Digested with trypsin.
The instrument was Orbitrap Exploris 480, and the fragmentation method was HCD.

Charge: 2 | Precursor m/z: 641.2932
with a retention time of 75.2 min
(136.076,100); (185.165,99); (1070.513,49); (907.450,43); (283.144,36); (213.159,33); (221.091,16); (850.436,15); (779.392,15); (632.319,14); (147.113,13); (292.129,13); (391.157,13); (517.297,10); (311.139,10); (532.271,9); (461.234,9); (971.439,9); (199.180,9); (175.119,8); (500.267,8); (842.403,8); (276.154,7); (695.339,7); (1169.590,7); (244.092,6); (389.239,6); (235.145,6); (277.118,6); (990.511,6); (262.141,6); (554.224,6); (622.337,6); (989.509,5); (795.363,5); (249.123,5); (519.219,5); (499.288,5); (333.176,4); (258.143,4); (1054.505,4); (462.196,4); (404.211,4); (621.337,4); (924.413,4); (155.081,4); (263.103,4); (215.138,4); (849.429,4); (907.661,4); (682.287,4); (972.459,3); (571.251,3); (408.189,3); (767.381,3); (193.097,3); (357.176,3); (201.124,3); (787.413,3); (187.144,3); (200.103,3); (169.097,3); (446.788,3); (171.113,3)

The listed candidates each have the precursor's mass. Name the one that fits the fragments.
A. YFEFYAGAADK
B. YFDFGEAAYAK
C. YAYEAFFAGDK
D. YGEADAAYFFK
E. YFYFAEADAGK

A, YFEFYAGAADK. Matched b and y ions by option: 10 for A, 3 for B, 2 for C, 2 for D and 4 for E.

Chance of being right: 99%
Assigned peaks: 147.113 (y1), 262.141 (y2), 333.176 (y3), 404.211 (y4), 461.234 (y5), 532.271 (y6), 695.339 (y7), 842.403 (y8), 971.439 (y9), 311.139 (b2), 283.144 (a2), 200.103 (internal AGA), 292.129 (internal YAG), 136.076 (imm Y)
Probably co-isolated: IVYGAFDQIEK (2+), giving 213.159 (b2), 276.154 (y2), 389.239 (y3), 517.297 (y4), 632.319 (y5), 779.392 (y6), 907.450 (y8), 1070.513 (y9)